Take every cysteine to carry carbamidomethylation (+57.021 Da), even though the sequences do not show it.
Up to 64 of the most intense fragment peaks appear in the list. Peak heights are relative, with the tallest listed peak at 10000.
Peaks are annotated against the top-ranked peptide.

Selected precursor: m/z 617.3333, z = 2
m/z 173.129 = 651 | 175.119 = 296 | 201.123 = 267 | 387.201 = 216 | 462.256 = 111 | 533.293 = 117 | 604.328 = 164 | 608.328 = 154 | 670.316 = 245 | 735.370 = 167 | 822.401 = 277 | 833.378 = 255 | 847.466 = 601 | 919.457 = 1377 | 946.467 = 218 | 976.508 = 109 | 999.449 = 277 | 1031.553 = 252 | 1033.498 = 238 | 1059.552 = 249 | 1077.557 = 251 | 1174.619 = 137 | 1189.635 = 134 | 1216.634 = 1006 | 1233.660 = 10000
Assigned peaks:
y1	175.12
y7	847.47
y8	976.51
y9	1077.56
b3	387.20
b6	670.32
b7	833.38
b8	946.47
b9	1059.55
a9	1031.55
parent-H2O(2+)	608.33
parent	1233.66
Peptide call: RTEPGEYLIR
P(correct): 0.90
Modifications: none; Molecular formula: C54H88N16O17; Theoretical neutral mass: 1232.6513 Da; Mass error: +0.6 ppm; Bonds covered: 7 of 9; Residues whose order the peaks leave open: P4-E6

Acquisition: The study's record names Spodoptera frugiperda and Trichoplusia ni. Experimental condition: strain: High Five; material: cells; extract: tryptic peptides, high pH reversed-phase prefractionated; method: MaxQuant Andromeda peak list, HCD FTMS. Protease: trypsin. The peak lists were processed by MaxQuant, which moves fragments of known charge to their 1+ m/z.